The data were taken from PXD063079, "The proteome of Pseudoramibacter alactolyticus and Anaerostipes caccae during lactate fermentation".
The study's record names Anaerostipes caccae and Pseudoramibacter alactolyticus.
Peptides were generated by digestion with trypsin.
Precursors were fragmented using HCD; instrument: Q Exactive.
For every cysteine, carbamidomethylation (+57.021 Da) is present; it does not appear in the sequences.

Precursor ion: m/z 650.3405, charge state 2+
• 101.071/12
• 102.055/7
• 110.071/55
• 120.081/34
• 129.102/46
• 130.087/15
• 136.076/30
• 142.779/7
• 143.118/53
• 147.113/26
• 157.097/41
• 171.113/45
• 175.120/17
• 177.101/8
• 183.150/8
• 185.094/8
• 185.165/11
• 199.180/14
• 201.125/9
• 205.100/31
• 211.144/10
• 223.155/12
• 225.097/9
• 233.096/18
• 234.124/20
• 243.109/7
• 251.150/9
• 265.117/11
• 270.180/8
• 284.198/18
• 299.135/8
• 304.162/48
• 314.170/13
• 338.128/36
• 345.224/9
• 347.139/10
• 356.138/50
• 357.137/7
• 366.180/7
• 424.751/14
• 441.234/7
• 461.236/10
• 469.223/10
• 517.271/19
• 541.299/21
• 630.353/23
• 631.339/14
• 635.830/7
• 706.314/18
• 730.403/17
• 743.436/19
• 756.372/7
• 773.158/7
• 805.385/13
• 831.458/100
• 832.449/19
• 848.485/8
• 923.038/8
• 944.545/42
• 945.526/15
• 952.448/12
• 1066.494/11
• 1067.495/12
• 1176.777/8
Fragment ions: 831.458 [y7], 110.071 [Imm-H], 356.138 [b3], 304.162 [y2], 944.545 [y8], 338.128 [b3-H2O], 541.299 [y9(2+)], 175.120 [y1], 730.403 [y6], 631.339 [y5], 469.223 [b4], 102.055 [Imm-E]
ID: MSHITVVLDER
Assignment confidence: 99%
PTMs: none
Mass error: +0.9 ppm
Share of listed intensity explained: 34%
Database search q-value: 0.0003
Organism: Anaerostipes caccae
Order not fixed by the main ion series: M1-S2, V7-D9